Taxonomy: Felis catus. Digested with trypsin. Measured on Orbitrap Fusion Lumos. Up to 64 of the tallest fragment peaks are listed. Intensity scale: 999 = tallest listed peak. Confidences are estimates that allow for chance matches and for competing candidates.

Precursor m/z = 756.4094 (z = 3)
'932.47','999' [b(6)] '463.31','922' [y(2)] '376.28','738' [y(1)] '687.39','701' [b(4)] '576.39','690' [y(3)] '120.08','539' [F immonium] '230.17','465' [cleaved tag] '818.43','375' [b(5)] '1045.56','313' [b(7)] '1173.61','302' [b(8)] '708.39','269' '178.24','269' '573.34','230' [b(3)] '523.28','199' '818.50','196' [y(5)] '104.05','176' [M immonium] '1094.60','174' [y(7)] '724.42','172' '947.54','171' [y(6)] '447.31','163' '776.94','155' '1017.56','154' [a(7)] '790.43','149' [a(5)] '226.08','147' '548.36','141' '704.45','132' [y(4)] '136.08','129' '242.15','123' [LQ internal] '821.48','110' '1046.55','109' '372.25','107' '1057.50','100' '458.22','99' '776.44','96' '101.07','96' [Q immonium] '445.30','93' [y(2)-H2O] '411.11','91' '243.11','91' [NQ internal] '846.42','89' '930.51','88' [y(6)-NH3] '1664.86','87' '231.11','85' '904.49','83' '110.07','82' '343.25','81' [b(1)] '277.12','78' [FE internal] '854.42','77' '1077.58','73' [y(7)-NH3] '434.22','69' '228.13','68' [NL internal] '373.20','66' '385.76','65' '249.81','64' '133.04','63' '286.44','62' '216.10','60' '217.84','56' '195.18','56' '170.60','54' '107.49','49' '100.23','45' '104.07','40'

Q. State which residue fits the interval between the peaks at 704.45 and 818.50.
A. gap=114.05; residue=asparagine (N); residue mass=114.04

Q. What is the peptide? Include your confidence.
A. (tmt)-ITENMNLQFENQLSK(tmt) 99%

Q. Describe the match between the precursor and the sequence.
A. Referenced to the computed m/z of 756.4084, the error is +1.3 ppm.

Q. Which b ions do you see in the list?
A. b1, b3, b4, b5, b6, b7 and b8.

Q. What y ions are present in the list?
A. y1, y2, y3, y4, y5, y6 and y7.

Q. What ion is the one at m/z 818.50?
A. The signal at m/z 818.50 corresponds to y(5), namely the last 5 residues (NQLSK), charge 1+.